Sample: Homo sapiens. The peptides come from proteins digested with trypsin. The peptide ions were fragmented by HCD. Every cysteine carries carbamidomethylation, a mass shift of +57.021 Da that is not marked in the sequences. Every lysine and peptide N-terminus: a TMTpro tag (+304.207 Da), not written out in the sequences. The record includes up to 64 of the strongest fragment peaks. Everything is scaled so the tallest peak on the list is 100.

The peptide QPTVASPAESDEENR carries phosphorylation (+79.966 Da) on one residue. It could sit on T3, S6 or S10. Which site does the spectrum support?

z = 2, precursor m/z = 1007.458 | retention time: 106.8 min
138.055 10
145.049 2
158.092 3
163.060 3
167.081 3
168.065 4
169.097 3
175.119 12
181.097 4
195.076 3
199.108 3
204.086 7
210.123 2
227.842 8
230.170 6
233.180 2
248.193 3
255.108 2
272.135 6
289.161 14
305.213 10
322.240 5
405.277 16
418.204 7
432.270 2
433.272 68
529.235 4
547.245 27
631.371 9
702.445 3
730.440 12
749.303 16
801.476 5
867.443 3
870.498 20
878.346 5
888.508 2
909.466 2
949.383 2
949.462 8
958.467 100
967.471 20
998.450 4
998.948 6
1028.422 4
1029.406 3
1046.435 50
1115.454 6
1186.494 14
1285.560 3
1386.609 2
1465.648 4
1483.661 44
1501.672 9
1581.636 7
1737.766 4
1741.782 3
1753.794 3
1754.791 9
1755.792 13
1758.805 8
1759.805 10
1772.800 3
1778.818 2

Judged by b3+ at 631.371, b4+ at 730.440 and b5+ at 801.476, the fit is to S6 and not to T3. y6+ at 749.303, y7+ at 878.346 and y9+ at 1046.435 can be explained by S6 but not by S10. The residue carrying it is S6: QPTVAS[Phospho]PAESDEENR.

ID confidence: almost certain, 99%
Fragment annotation:
158.092  y1-NH3+
169.097  internal PA
175.119  y1+
181.097  internal PT-H2O
199.108  internal PT
272.135  y2-NH3+
289.161  y2+
305.213  intact tag
405.277  a1+
418.204  y3+
433.272  b1+
529.235  y4-H2O+
547.245  y4+
631.371  b3+
702.445  a4+
730.440  b4+
749.303  y6+
801.476  b5+
870.498  b6-H3PO4+
878.346  y7+
949.383  y8+
958.467  prec-H3PO4++
998.450  prec-H2O++
998.948  prec-NH3++
1028.422  y9-H2O+
1029.406  y9-NH3+
1046.435  y9+
1115.454  y10-H3PO4+
1186.494  y11-H3PO4+
1285.560  y12-H3PO4+
1386.609  y13-H3PO4+
1483.661  y14-H3PO4+
1581.636  y14+